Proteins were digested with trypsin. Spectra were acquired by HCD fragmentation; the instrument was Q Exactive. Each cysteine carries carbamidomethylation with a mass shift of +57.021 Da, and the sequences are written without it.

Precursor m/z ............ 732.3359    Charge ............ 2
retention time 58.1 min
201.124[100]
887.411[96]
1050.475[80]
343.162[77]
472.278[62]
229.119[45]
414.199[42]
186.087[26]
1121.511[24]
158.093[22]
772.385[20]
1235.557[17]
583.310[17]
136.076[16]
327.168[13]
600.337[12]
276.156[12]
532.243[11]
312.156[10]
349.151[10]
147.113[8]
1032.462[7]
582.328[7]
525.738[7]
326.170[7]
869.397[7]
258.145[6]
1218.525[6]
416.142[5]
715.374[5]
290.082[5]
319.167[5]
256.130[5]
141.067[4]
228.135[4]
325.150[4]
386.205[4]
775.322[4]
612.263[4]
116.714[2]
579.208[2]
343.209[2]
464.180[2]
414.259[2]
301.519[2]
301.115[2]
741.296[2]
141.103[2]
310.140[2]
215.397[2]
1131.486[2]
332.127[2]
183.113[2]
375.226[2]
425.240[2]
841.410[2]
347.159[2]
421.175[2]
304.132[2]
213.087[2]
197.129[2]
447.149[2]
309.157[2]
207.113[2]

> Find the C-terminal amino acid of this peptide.
K (lysine).

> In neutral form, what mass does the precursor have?
M = (m/z − 1.00728) × 2 = 1462.657 Da.

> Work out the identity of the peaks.
immonium Y at 136.076, y1 at 147.113, NA-CO internal at 158.093, NA internal at 186.087, PV internal at 197.129, a2 at 201.124, IN internal at 228.135, b2 at 229.119, y2-H2O at 258.145, y2 at 276.156, GDQ internal at 301.115, b3-H2O at 325.150, PVE internal at 326.170, b3 at 343.162, NAY internal at 349.151, y3 at 375.226, a4 at 386.205, b4 at 414.199, N[+0.9840]GDQ internal at 416.142, NAYN[+0.9840] internal at 464.180, y4 at 472.278, y9^2 at 525.738, y5-H2O at 582.328, y5-NH3 at 583.310, y5 at 600.337, y7 at 772.385, y8-H2O at 869.397, y8 at 887.411, y9-H2O at 1032.462, y9 at 1050.475, y10 at 1121.511, y11-NH3 at 1218.525, y11 at 1235.557

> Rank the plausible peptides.
DINAYN[+0.9840]GDQPVEK (high, 99%)